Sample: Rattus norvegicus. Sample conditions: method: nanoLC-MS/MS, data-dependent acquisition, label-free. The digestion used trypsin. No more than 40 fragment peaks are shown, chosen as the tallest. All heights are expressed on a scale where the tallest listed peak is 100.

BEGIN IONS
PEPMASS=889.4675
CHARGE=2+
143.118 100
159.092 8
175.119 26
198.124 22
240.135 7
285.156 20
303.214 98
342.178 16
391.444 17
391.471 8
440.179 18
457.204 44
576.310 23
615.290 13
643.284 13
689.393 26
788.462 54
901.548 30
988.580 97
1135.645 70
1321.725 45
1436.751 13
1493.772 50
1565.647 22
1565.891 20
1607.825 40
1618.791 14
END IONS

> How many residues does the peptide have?
15 residues long.

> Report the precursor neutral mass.
First m/z − 1.00728, then × 2: 1776.920 Da.

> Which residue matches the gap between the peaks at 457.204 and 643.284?
The distance between the peaks is 186.080, which fits the residue mass of tryptophan (W), 186.079.

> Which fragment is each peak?
143.12 a1 | 159.09 W immonium | 175.12 y1 | 285.16 b2 | 303.21 y2 | 342.18 b3 | 440.18 b4-17 | 457.20 b4 | 576.31 y5 | 615.29 a5 | 643.28 b5 | 689.39 y6 | 788.46 y7 | 901.55 y8 | 988.58 y9 | 1135.65 y10 | 1321.73 y11 | 1436.75 y12 | 1493.77 y13 | 1607.83 y14

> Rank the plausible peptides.
[+57.0215]-LNGDWFSIVLASDKR - 85% / anything else - 15%

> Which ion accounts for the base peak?
m/z 143.118 represents a1, namely the first residue (L), charge 1+, minus CO.

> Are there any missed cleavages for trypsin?
The chain stayed uncut after K14, which makes 1.

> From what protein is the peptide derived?
RCG31930 (Mup4, A0A8I6A4R9), residues 34 to 48.